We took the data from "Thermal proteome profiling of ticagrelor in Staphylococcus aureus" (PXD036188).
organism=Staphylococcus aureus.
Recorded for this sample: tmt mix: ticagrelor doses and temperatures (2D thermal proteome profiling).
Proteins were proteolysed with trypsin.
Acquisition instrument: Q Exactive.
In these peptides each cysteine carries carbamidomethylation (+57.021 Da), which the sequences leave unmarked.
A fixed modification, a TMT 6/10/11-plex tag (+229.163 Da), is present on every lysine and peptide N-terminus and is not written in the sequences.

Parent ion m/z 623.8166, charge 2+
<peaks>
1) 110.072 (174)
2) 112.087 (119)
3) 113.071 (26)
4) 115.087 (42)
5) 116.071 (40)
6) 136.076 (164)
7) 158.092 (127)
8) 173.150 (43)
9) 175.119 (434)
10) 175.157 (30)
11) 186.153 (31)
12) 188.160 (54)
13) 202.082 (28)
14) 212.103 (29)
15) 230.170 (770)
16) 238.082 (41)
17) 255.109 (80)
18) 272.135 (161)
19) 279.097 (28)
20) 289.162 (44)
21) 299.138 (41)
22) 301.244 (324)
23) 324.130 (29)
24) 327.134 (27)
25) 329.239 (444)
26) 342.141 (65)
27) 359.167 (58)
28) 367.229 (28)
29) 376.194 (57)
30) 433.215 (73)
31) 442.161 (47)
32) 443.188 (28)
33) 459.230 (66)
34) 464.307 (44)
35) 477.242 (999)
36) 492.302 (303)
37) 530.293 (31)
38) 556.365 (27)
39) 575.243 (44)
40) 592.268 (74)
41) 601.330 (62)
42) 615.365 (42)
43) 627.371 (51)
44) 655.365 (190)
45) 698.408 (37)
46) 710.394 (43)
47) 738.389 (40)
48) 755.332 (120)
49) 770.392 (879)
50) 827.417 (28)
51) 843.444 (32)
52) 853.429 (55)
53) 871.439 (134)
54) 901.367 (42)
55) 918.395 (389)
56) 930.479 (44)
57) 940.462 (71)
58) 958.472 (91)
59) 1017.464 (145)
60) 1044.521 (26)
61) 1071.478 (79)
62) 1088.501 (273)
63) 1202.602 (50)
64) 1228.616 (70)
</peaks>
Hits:
1. VYYDTSNR: secure, 99%
PTMs: only the fixed ones | Chemical formula: C52[13C]4H84N13[15N]O18 | Monoisotopic mass: 1245.6193 Da | Error: -0.5 ppm | Intensity explained: 79% | Bonds covered: 7 of 7 | From protein: Coenzyme A disulfide reductase (cdr, Q99VC0) | Protein positions: 372-379 | Taxon: Staphylococcus aureus
Fragment assignments:
<peaks>
1) 110.072 (174) <?>
2) 112.087 (119) <imm R-NH3>
3) 113.071 (26) <?>
4) 115.087 (42) <?>
5) 116.071 (40) <?>
6) 136.076 (164) <imm Y>
7) 158.092 (127) <y(1)-NH3>
8) 173.150 (43) <?>
9) 175.119 (434) <y(1)>
10) 175.157 (30) <?>
11) 186.153 (31) <?>
12) 188.160 (54) <?>
13) 202.082 (28) <internal SN>
14) 212.103 (29) <?>
15) 230.170 (770) <intact tag>
16) 238.082 (41) <?>
17) 255.109 (80) <?>
18) 272.135 (161) <y(2)-NH3>
19) 279.097 (28) <internal YD>
20) 289.162 (44) <y(2)>
21) 299.138 (41) <internal YY-CO>
22) 301.244 (324) <a(1)>
23) 324.130 (29) <?>
24) 327.134 (27) <internal YY>
25) 329.239 (444) <b(1)>
26) 342.141 (65) <?>
27) 359.167 (58) <y(3)-NH3>
28) 367.229 (28) <?>
29) 376.194 (57) <y(3)>
30) 433.215 (73) <?>
31) 442.161 (47) <internal YYD>
32) 443.188 (28) <?>
33) 459.230 (66) <y(4)-H2O>
34) 464.307 (44) <a(2)>
35) 477.242 (999) <y(4)>
36) 492.302 (303) <b(2)>
37) 530.293 (31) <?>
38) 556.365 (27) <?>
39) 575.243 (44) <y(5)-NH3>
40) 592.268 (74) <y(5)>
41) 601.330 (62) <?>
42) 615.365 (42) <?>
43) 627.371 (51) <a(3)>
44) 655.365 (190) <b(3)>
45) 698.408 (37) <?>
46) 710.394 (43) <?>
47) 738.389 (40) <?>
48) 755.332 (120) <y(6)>
49) 770.392 (879) <b(4)>
50) 827.417 (28) <?>
51) 843.444 (32) <a(5)>
52) 853.429 (55) <b(5)-H2O>
53) 871.439 (134) <b(5)>
54) 901.367 (42) <y(7)-NH3>
55) 918.395 (389) <y(7)>
56) 930.479 (44) <a(6)>
57) 940.462 (71) <b(6)-H2O>
58) 958.472 (91) <b(6)>
59) 1017.464 (145) <?>
60) 1044.521 (26) <?>
61) 1071.478 (79) <?>
62) 1088.501 (273) <?>
63) 1202.602 (50) <?>
64) 1228.616 (70) <?>
</peaks>